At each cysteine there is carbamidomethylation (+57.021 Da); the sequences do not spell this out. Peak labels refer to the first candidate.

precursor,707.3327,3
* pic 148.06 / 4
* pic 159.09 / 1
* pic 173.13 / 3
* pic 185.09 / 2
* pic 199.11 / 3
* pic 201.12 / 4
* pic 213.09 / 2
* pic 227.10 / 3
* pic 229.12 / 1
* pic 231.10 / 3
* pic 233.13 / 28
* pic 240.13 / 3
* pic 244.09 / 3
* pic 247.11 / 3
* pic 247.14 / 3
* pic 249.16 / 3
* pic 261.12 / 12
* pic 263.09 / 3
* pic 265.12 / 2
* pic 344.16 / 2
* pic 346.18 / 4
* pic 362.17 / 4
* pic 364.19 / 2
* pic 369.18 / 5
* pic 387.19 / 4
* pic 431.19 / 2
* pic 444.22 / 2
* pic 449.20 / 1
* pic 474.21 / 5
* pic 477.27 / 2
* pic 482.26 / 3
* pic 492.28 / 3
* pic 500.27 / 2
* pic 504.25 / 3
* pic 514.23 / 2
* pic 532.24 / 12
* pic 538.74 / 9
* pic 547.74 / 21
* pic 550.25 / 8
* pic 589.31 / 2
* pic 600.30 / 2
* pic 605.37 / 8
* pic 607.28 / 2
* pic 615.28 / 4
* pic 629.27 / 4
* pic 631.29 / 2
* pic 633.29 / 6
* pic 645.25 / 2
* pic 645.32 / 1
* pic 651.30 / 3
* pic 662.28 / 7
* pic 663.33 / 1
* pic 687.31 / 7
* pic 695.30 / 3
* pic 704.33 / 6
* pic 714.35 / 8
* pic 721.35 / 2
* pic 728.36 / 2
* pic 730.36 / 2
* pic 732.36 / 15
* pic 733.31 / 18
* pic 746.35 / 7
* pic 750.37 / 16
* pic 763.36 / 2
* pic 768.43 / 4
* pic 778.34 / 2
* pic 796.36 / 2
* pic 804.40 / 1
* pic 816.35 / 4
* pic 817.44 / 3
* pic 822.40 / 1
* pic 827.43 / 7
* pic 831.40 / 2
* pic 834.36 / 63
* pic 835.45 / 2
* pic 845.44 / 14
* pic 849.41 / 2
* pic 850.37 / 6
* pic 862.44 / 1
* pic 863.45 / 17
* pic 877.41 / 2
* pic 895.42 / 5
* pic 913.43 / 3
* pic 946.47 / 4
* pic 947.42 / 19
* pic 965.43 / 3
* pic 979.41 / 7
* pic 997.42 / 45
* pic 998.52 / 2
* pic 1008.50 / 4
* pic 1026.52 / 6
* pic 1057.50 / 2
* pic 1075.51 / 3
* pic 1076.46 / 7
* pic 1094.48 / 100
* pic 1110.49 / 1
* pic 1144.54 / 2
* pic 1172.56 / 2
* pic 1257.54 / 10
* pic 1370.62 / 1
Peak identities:
m/z 148.06: y1 +E
m/z 263.09: y2 +D
m/z 662.28: y5 +RDQ
m/z 733.31: y6 +A
m/z 834.36: y7 +T
m/z 997.42: y8 +Y
m/z 1094.48: y9 +P
m/z 547.74: y9 2+
m/z 1257.54: y10 +Y
m/z 629.27: y10 2+
m/z 1370.62: y11 +I
m/z 387.19: b3 +EEK
m/z 550.25: b4 +Y
m/z 651.30: b5 +T
m/z 750.37: b6 +V
m/z 863.45: b7 +I
m/z 1026.52: b8 +Y
m/z 645.25: y5-NH3
m/z 816.35: y7-H2O
m/z 979.41: y8-H2O
m/z 1076.46: y9-H2O
m/z 538.74: y9-H2O 2+
m/z 369.18: b3-H2O
m/z 185.09: b3-H2O 2+
m/z 532.24: b4-H2O
m/z 633.29: b5-H2O
m/z 732.36: b6-H2O
m/z 845.44: b7-H2O
m/z 1008.50: b8-H2O
m/z 721.35: b12-NH3 2+
m/z 231.10: a2
m/z 835.45: a7
m/z 998.52: a8
m/z 173.13: int TV-CO
m/z 201.12: int TV
m/z 233.13: int YP-CO
m/z 244.09: int DQ
m/z 247.11: int YT-H2O
m/z 261.12: int YP
m/z 265.12: int YT
m/z 344.16: int PYT-H2O
m/z 346.18: int YTV-H2O
m/z 362.17: int PYT
m/z 364.19: int YTV
m/z 444.22: int TARD
m/z 477.27: int YTVI
m/z 492.28: int KYTV
m/z 589.31: int PYTAR
m/z 704.33: int PYTARD
First choice: EEKYTVIYPYTARDQDE
Estimated confidence: confident
Alternative assignments: none
Molecular formula: C94H138N22O34
Monoisotopic mass: 2118.9746 Da
Precursor mass error: +0.8 ppm
Matched intensity: 75%
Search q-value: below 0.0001
Protein: SH3 and PX domain-containing protein 2B (Sh3pxd2b, A2AAY5)
Residues: 223-239
Species: Mus musculus
Neutral mass: 2118.976 Da

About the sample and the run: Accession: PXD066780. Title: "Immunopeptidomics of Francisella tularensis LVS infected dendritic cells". Protease digestion: not performed. These spectra were measured on Q Exactive.